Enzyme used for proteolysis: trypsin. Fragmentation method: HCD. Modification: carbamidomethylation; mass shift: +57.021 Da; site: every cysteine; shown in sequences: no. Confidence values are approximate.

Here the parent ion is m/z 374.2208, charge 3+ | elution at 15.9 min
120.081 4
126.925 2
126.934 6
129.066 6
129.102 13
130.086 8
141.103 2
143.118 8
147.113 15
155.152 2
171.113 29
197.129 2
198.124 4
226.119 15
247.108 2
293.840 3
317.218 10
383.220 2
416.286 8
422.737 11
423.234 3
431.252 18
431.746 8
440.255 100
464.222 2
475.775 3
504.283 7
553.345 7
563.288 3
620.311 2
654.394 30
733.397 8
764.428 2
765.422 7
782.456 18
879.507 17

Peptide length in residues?
The peptide is 11 residues long.

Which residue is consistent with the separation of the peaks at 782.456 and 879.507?
The residue mass of proline (P) is 97.053, which matches the gap of 97.051.

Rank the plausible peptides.
1. LGAPQTHVGLK | almost certain

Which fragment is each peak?
- 147.113: y1
- 317.218: y3
- 416.286: y4
- 553.345: y5
- 654.394: y6
- 782.456: y7
- 879.507: y8
- 440.255: y8++
- 293.840: y8+++
- 475.775: y9++
- 504.283: y10++
- 171.113: b2
- 129.102: y1-H2O
- 130.086: y1-NH3
- 765.422: y7-NH3
- 383.220: y7-NH3++
- 431.252: y8-H2O++
- 431.746: y8-NH3++
- 143.118: a2
- 129.066: internal-GA
- 198.124: internal-PQ-CO
- 226.119: internal-PQ
- 464.222: internal-PQTH
- 620.311: internal-PQTHVG